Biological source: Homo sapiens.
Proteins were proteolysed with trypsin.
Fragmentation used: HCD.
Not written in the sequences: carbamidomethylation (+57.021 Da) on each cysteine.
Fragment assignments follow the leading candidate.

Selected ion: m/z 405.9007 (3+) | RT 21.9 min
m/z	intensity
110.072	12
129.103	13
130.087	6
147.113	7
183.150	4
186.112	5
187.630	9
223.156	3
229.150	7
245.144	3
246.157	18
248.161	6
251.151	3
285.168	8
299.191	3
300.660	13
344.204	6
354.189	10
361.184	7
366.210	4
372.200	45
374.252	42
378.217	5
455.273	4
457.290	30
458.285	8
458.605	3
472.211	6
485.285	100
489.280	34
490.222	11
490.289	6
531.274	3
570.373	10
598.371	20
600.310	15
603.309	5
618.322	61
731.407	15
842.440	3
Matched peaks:
147.113	y1 +K
374.252	y3 +AR
187.630	y3(2+)
489.280	y4 +D
245.144	y4(2+)
618.322	y5 +E
731.407	y6 +I
366.210	y6(2+)
285.168	b2 +RQ
372.200	b3 +S
485.285	b4 +L
598.371	b5 +I
842.440	b7 +ED
129.103	y1-H2O
130.087	y1-NH3
600.310	y5-H2O
300.660	y5-H2O(2+)
354.189	b3-H2O
344.204	a3
457.290	a4
570.373	a5
Leading candidate: RQSLIEDARK
Confidence: 99%
Modified residues: none; Elemental formula: C50H90N18O17; Calculated mass: 1214.6731 Da; Share of listed intensity explained: 79%; Bonds covered: 7 of 9; Taxon: Homo sapiens; Order not shown by the fragments: R1-Q2, A8-R9